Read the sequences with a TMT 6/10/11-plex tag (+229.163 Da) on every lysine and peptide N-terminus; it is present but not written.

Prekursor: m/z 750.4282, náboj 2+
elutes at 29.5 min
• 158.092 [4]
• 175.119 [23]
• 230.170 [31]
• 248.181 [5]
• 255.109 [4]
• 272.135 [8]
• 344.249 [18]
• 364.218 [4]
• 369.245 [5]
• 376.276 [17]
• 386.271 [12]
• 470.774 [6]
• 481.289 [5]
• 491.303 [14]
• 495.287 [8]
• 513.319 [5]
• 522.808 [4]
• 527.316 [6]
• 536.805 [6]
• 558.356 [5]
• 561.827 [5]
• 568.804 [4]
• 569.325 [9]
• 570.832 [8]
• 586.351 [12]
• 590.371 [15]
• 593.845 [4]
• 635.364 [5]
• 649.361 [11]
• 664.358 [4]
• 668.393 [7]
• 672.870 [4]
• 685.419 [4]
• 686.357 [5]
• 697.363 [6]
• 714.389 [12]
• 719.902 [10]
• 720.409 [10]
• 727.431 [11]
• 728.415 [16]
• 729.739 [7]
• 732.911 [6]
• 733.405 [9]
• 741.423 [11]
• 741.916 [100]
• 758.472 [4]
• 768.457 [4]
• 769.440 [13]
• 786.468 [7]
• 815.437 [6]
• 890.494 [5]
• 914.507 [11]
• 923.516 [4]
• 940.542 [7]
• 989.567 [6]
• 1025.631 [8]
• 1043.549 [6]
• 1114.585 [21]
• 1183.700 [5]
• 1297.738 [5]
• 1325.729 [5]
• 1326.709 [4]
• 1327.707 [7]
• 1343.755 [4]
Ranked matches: {"RAEVTPGLSANR": 0.99}
Molecular formula: C60[13C]4H111N20[15N]O20 | Mass error: -0.0 ppm | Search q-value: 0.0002 | From protein: Probable cytochrome P450 28d1 (Cyp28d1, Q9VMT5) | Protein positions: 136-147 | Organism: Drosophila melanogaster | Measured neutral mass: 1498.842 Da | Order taken from the database: P6-G7, A10-N11
Labelled peaks:
mz,ion
158.092,y1-NH3
175.119,y1
230.170,tag ion
272.135,y2-NH3
386.271,b1
470.774,b7(2+)
527.316,b8(2+)
558.356,a3
561.827,b9-H2O(2+)
569.325,b3-NH3
570.832,b9(2+)
586.351,b3
668.393,b4-NH3
685.419,b4
697.363,y7-NH3
714.389,y7
741.423,precursor-H2O(2+)
741.916,precursor-NH3(2+)
758.472,a5
768.457,b5-H2O
769.440,b5-NH3
786.468,b5
815.437,y8
914.507,y9
923.516,b7-NH3
940.542,b7
1043.549,y10
1114.585,y11
1297.738,a11
1325.729,b11

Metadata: The analysed material came from Drosophila melanogaster. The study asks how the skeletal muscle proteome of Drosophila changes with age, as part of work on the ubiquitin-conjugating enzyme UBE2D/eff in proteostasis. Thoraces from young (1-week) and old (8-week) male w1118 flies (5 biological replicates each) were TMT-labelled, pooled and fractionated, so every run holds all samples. The peptides come from proteins digested with trypsin. How were the spectra acquired? On Orbitrap Fusion, using HCD.